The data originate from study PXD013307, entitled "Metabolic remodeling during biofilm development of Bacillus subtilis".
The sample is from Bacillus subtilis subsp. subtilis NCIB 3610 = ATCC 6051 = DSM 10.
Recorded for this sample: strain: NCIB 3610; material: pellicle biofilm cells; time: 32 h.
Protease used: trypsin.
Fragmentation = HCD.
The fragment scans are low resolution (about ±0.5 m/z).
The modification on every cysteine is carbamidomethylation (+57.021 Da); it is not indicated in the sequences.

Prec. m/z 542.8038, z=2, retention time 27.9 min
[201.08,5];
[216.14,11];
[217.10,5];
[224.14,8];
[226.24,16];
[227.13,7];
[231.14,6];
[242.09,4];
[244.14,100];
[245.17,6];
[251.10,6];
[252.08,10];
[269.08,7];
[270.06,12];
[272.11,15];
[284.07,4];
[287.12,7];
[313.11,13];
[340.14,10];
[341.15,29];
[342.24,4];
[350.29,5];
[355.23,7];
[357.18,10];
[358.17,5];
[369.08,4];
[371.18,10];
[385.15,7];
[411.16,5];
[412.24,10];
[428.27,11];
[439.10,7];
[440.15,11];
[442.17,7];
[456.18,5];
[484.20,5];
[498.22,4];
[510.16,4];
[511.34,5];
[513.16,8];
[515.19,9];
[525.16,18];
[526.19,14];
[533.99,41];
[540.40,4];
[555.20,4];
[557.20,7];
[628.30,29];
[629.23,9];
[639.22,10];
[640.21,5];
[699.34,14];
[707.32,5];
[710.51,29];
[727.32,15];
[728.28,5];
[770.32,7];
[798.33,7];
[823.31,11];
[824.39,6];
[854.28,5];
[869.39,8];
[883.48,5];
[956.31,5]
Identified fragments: 244.14 y2; 357.18 y3; 428.27 y4; 557.20 y5; 628.30 y6; 727.32 y7; 869.39 y9; 216.14 b2; 287.12 b3; 358.17 b4; 728.28 b8; 411.16 y4-NH3; 269.08 b3-H2O; 270.06 b3-NH3; 341.15 b4-NH3; 439.10 b5-H2O; 440.15 b5-NH3; 510.16 b6-H2O; 639.22 b7-H2O; 823.31 b9-H2O; 340.14 b4-H2O or y3-NH3; 533.99 prec-H2O 2+; 629.23 y6 13C
Call: QSAAVAEAIPK [almost certain, 99%]
Chemical formula: C47H81N13O16
Monoisotopic mass: 1083.5924 Da
Share of listed intensity explained: 53%
Bonds covered: 8 of 10
Protein match: Manganese-binding lipoprotein MntA (mntA, O34385)